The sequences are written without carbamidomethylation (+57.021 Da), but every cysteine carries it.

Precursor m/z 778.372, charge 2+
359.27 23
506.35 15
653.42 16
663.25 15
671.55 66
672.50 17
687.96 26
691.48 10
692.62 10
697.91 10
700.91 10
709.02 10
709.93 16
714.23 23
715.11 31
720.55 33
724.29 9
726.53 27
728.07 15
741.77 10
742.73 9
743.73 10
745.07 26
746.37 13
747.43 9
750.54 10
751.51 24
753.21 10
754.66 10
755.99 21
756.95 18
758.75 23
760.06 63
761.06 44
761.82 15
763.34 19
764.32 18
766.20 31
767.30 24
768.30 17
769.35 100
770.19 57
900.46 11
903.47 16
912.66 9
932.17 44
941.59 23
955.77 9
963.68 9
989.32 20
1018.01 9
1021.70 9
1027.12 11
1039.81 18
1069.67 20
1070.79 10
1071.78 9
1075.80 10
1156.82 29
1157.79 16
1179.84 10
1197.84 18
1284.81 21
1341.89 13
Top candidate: TIGQSQCQFFSPR
P(correct): 0.99
Cleavages seen: 8 of 12
Peptide ends: one end was not made by the enzyme
Peaks accounted for:
359.27  y3
506.35  y4
653.42  y5
941.59  y7
1069.67  y8
1156.82  y9
1341.89  y11
671.55  y11++
728.07  y12++
903.47  b8
1197.84  b10
1179.84  b10-H2O
1284.81  y10 or b11
769.35  p-H2O++
1070.79  y8 M+1
1157.79  y9 M+1

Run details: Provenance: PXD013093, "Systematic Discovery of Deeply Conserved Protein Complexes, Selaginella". The sample originates from Selaginella moellendorffii. Conditions of this sample: run type: fraction series; material: green tissue; extract: native protein extract, size exclusion chromatography; fraction: SEC fraction 30. Protein cleavage by trypsin. Run on Orbitrap Fusion Lumos. MS2 resolution: low (0.5 m/z tolerance).